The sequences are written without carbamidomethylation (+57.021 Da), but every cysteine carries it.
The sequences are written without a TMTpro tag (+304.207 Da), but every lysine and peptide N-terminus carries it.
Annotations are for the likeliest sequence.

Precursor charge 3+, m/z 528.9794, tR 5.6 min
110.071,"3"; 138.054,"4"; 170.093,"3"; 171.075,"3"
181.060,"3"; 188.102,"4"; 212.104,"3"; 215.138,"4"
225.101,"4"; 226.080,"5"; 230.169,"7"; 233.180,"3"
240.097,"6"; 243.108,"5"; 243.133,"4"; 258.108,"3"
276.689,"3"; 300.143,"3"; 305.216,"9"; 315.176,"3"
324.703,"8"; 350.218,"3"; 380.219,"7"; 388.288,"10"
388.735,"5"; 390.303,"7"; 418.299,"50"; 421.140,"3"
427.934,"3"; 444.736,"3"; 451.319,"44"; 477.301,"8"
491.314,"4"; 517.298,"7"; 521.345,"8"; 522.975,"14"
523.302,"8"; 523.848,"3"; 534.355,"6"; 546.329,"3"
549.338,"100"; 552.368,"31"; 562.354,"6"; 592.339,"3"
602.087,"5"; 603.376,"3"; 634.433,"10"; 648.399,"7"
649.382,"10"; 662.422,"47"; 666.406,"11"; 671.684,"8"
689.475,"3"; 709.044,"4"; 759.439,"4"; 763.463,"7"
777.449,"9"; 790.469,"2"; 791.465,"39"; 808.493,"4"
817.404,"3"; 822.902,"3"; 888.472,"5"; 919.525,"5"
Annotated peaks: 215.138 (internal IE-CO); 240.097 (internal EQ-H2O); 243.108 (internal QN); 243.133 (internal IE); 258.108 (internal EQ); 276.689 (y2²⁺); 305.216 (tag ion); 324.703 (y3-H2O²⁺); 388.735 (y4-H2O²⁺); 390.303 (a1); 418.299 (b1); 451.319 (y1); 521.345 (a2); 522.975 (precursor-H2O³⁺); 523.302 (precursor-NH3³⁺); 534.355 (y2-H2O); 549.338 (b2); 552.368 (y2); 634.433 (a3); 648.399 (y3-H2O); 649.382 (y3-NH3); 662.422 (b3); 666.406 (y3); 777.449 (y4-NH3); 791.465 (b4); 919.525 (b5)
Best match: LMIEQNTK (very high)
Modified residues: only the fixed ones
Calculated mass: 1583.9202 Da
Error: -2.4 ppm
Backbone bonds with an ion: 7 of 7
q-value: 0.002
Taxon: Homo sapiens
Measured neutral mass: 1583.916 Da
Order taken from the database: none

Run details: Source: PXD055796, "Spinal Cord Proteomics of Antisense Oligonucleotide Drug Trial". Material from Homo sapiens was analysed. The sample: run type: fraction series; material: spinal cord tissue; extract: high-pH reversed-phase peptide fraction; fraction: 05. enzyme=trypsin. These are HCD spectra acquired on Orbitrap Astral.